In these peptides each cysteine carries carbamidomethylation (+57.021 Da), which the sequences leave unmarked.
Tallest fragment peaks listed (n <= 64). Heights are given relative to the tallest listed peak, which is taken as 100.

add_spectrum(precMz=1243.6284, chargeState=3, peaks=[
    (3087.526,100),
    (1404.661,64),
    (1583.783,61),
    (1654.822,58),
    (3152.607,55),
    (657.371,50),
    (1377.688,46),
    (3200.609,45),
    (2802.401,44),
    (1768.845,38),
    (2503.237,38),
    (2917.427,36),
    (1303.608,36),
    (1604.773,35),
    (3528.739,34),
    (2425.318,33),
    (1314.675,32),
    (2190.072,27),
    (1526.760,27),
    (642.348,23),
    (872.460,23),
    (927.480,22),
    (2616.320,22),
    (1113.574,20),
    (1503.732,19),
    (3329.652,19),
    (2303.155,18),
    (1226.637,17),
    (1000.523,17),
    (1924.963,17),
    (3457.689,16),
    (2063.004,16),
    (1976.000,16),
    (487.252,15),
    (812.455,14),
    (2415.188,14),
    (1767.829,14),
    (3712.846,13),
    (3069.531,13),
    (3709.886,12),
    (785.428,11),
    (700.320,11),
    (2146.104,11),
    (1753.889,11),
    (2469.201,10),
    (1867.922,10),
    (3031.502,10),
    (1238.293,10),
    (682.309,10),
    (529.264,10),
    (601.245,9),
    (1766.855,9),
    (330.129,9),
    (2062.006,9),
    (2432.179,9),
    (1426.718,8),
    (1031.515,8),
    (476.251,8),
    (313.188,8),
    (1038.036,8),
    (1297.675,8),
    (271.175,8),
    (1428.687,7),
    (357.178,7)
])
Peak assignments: 3087.53 y30 | 1583.78 y15 | 1654.82 y16 | 657.37 y6 | 3200.61 y31 | 2802.40 y27 | 2503.24 y25 | 2917.43 y28 | 1314.68 y12 | 2190.07 y22 | 1526.76 y14 | 642.35 b6 | 872.46 y8 | 927.48 b9 | 1113.57 b10 | 3329.65 y32 | 2303.16 y23 | 1226.64 b11 | 1000.52 y9 | 1924.96 y19 | 2063.00 y20 iso1 | 1976.00 b19 | 812.46 b8 | 2415.19 b24 | 3069.53 y30-H2O | 785.43 y7 | 2146.10 b21 | 1753.89 y17 | 1867.92 y18 | 529.26 b5 | 330.13 int. AEE | 2062.01 y20 | 2432.18 y24 | 1426.72 b13 | 1031.52 y20++ | 1038.04 b20++ | 1297.68 b12 | 271.18 b3
Peptide call: AKAEELGLDWIAEIGAHGNVAGPDNSLQSQPSNAIR
Est. probability: 0.99
Formula: C160H254N48O55
Calculated mass: 3727.8554 Da
Cleavages seen: 23 of 35
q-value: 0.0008
Source protein: Probable acetyl-CoA acetyltransferase (SRIMR7_12435, A0ABY3Z019)
Measured neutral mass: 3727.863 Da
Stretches of unproven order: A1-A3, G7-L8, G15-A16, P23-D24, N25-L27, P31-R36

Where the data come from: Organism: Streptomyces rimosus subsp. rimosus. Enzyme used for proteolysis: trypsin. Instrument of acquisition: Q Exactive HF. Note that fragments of known charge are reported as if singly charged.